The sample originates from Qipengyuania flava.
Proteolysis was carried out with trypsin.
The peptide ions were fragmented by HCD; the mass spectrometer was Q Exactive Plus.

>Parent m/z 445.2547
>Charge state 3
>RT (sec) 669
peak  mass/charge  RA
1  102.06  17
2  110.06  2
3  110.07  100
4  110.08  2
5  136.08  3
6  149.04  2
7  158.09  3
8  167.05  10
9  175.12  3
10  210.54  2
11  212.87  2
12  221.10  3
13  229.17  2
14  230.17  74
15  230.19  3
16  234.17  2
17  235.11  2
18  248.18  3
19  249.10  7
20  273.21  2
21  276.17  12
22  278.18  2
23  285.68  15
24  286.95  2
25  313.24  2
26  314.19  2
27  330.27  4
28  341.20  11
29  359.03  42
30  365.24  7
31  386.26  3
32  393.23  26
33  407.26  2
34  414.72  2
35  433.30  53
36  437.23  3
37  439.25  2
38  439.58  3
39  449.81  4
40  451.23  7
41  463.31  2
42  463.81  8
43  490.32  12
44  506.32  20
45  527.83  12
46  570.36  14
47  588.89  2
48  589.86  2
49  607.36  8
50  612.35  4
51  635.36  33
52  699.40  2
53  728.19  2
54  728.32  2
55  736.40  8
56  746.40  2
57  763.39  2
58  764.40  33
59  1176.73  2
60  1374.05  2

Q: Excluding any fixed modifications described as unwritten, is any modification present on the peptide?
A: Yes, it is modified: a TMT 6/10/11-plex tag on the N-terminus and a TMT 6/10/11-plex tag on K6.

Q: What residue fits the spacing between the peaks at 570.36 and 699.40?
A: The difference is 129.04, which corresponds to glutamate (E), residue mass 129.04.

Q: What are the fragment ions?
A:
m/z 110.07: imm. H
m/z 230.17: tag ion
m/z 433.30: y2
m/z 764.40: b4
m/z 635.36: b3
m/z 393.23: b1
m/z 506.32: b2
m/z 102.06: imm. E
m/z 285.68: y3++
m/z 570.36: y3
m/z 341.20: y4-H2O++
m/z 736.40: a4
m/z 607.36: a3
m/z 451.23: b5++
m/z 365.24: a1
m/z 136.08: imm. Y
m/z 439.58: precursor-NH3+++
m/z 439.25: precursor-H2O+++
m/z 699.40: y4
m/z 414.72: y5++

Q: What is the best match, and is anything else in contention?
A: [TMT6plex]-YIEEHK[TMT6plex]G
Match confidence: near certain, 98%

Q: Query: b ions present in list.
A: b1, b2, b3, b4 and b5.